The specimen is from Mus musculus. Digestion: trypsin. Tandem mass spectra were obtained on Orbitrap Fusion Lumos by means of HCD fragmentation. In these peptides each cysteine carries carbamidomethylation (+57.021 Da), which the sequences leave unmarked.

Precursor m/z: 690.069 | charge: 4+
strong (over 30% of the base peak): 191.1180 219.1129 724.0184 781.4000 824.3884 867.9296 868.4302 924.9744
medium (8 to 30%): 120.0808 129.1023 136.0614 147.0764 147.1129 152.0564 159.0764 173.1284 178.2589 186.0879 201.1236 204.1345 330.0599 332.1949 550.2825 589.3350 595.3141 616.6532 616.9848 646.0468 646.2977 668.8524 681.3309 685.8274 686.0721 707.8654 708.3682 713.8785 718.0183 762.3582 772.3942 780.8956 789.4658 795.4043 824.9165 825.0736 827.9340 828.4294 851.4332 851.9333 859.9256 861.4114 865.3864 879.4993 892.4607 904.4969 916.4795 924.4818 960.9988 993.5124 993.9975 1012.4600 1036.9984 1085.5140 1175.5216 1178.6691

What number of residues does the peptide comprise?
25 residues in total.

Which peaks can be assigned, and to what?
[(147.1129, "y_1"), (589.3350, "y_5"), (789.4658, "y_7"), (904.4969, "y_8"), (713.8785, "y_12++"), (827.9340, "y_14++"), (892.4607, "y_15++"), (595.3141, "y_15+++"), (1036.9984, "y_18++"), (1085.5140, "y_19++"), (724.0184, "y_19+++"), (762.3582, "y_20+++"), (824.3884, "y_22+++"), (159.0764, "b_2"), (129.1023, "y_1-H2O"), (828.4294, "y_14++ isotope")]

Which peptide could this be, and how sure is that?
TGQGEDPSSDELDKEQHDVTNATRK - confident, 99%